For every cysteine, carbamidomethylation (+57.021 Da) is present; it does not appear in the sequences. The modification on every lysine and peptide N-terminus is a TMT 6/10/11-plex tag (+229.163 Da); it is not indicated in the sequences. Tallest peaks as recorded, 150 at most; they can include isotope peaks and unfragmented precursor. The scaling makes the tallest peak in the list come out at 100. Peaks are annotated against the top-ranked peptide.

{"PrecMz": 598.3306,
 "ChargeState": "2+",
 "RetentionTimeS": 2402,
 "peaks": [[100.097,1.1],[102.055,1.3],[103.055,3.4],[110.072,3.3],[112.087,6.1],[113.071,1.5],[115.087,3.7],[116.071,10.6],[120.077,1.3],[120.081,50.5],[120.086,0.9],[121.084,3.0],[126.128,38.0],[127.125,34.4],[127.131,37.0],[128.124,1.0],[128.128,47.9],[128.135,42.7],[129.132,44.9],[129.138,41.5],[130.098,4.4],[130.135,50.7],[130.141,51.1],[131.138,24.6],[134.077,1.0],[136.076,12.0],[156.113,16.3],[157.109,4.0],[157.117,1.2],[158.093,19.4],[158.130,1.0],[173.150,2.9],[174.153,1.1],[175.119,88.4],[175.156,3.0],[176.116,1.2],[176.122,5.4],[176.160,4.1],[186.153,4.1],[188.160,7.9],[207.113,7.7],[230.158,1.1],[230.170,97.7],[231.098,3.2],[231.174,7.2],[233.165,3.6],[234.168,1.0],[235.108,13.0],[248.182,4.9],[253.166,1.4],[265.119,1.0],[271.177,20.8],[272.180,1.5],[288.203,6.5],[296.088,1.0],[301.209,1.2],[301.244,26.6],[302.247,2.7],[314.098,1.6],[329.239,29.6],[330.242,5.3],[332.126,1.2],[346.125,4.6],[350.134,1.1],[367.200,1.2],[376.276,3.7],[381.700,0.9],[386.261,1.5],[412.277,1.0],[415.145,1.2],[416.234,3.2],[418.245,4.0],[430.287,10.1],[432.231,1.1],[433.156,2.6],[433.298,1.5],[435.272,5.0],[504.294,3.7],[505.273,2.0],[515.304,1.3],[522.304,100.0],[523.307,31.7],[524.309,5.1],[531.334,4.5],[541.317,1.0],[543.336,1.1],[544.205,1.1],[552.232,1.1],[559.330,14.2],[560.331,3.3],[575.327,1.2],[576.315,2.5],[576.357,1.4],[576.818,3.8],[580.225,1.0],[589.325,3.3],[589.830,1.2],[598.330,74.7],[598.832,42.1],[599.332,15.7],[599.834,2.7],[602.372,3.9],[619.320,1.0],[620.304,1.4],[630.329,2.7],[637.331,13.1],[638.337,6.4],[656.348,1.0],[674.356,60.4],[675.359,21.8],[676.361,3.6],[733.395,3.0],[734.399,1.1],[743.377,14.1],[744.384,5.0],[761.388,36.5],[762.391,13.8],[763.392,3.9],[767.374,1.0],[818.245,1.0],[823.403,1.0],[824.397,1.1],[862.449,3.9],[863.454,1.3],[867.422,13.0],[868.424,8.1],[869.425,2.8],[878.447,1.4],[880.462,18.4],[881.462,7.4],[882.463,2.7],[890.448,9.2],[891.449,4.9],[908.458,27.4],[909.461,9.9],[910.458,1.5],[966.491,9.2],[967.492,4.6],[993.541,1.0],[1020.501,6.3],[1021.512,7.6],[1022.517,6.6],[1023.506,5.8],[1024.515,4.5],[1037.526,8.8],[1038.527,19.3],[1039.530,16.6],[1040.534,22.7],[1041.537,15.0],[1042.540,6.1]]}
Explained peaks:
| m/z | ion |
|---|---|
| 102.06 | imm E |
| 112.09 | imm R-NH3 |
| 120.08 | imm F |
| 121.08 | imm F+i |
| 126.13 | tag reporter |
| 127.13 | tag reporter |
| 127.13 | tag reporter |
| 128.12 | tag reporter |
| 128.13 | tag reporter |
| 128.14 | tag reporter |
| 129.13 | tag reporter |
| 129.14 | tag reporter |
| 130.14 | tag reporter |
| 130.14 | tag reporter |
| 131.14 | tag reporter |
| 157.11 | y1-H2O |
| 158.09 | y1-NH3 |
| 175.12 | y1 |
| 176.12 | y1+i |
| 207.11 | int. SF-CO |
| 230.17 | tag ion |
| 231.10 | int. TE |
| 231.17 | tag ion+i |
| 235.11 | int. SF |
| 271.18 | y2-NH3 |
| 272.18 | y2-NH3+i |
| 288.20 | y2 |
| 301.24 | a1 |
| 302.25 | a1+i |
| 329.24 | b1 |
| 330.24 | b1+i |
| 332.13 | int. DSF-H2O |
| 346.13 | int. TED |
| 350.13 | int. DSF |
| 412.28 | b2-H2O |
| 418.25 | y3-NH3 |
| 430.29 | b2 |
| 433.16 | int. TEDS |
| 435.27 | y3 |
| 504.29 | y4-H2O |
| 505.27 | y4-NH3 |
| 522.30 | y4 |
| 523.31 | y4+i |
| 524.31 | y4+2i |
| 531.33 | a3 |
| 541.32 | b3-H2O |
| 559.33 | b3 |
| 560.33 | b3+i |
| 589.33 | precursor-H2O^2 |
| 589.83 | precursor-H2O^2+i |
| 598.33 | precursor^2 |
| 598.83 | precursor^2+i |
| 599.33 | precursor^2+2i |
| 599.83 | precursor^2+3i |
| 619.32 | y5-H2O |
| 620.30 | y5-NH3 |
| 637.33 | y5 |
| 638.34 | y5+i |
| 656.35 | b4-H2O |
| 674.36 | b4 |
| 675.36 | b4+i |
| 676.36 | b4+2i |
| 733.40 | a5 |
| 734.40 | a5+i |
| 743.38 | b5-H2O |
| 744.38 | b5-H2O+i |
| 761.39 | b5 |
| 762.39 | b5+i |
| 763.39 | b5+2i |
| 867.42 | y7 |
| 868.42 | y7+i |
| 869.43 | y7+2i |
| 880.46 | a6 |
| 881.46 | a6+i |
| 882.46 | a6+2i |
| 890.45 | b6-H2O |
| 891.45 | b6-H2O+i |
| 908.46 | b6 |
| 909.46 | b6+i |
| 910.46 | b6+2i |
Proposed sequence: VTEDSFIR (high)
Mods: only the fixed ones
Molecular formula: C50[13C]4H87N12[15N]O17
Calculated monoisotopic mass: 1194.6447 Da
Backbone bonds with an ion: 7 of 7
Species: Mus musculus
Order taken from the database: none

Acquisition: In terms of species, the sample is from Mus musculus. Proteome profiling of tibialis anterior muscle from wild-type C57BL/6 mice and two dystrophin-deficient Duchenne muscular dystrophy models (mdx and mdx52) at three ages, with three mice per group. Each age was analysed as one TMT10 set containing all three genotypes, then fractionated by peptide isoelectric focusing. Conditions of this sample: strain: C57BL/6 background; material: tibialis anterior muscle; health: mixed: healthy and Duchenne muscular dystrophy models; time: 16 weeks of age; multiplexed genotypes: wild type, mdx, mdx52 (3 mice each); fraction: IEF fraction 35. Protease used: trypsin. Instrument: Q Exactive, HCD.